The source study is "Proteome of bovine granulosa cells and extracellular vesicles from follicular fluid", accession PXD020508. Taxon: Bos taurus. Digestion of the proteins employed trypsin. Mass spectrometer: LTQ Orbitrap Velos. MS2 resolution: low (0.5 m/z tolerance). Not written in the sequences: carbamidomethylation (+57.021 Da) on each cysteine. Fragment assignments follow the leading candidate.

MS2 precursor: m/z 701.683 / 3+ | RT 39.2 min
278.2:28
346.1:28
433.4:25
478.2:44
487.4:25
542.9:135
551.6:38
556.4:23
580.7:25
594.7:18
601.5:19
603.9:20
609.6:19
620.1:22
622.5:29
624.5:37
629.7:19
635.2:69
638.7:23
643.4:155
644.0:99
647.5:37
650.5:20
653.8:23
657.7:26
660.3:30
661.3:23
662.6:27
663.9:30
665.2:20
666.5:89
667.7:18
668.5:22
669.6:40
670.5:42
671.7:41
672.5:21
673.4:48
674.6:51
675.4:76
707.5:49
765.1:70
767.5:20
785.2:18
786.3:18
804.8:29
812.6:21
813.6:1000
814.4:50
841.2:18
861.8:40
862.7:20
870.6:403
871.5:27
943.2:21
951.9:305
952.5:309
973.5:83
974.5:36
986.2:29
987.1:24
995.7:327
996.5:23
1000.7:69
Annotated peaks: y9 (973.5); y9(2+) (487.4); y12(2+) (643.4); y13(2+) (707.5); y14(2+) (765.1); y15(2+) (813.6); y16(2+) (870.6); y17(2+) (951.9); y18(2+) (995.7); b4 (478.2); y15(3+) or y10-NH3(2+) (542.9); y9 13C (974.5)
Assignment: ISYNPDQPSKPNNIESATK, 0.99
Modifications: none | Share of listed intensity explained: 57% | Protein match: Fibrinogen gamma-B chain (FGG, P12799) | Protein's organism: Bos taurus | Stretches of unproven order: P8-K10, P11-K19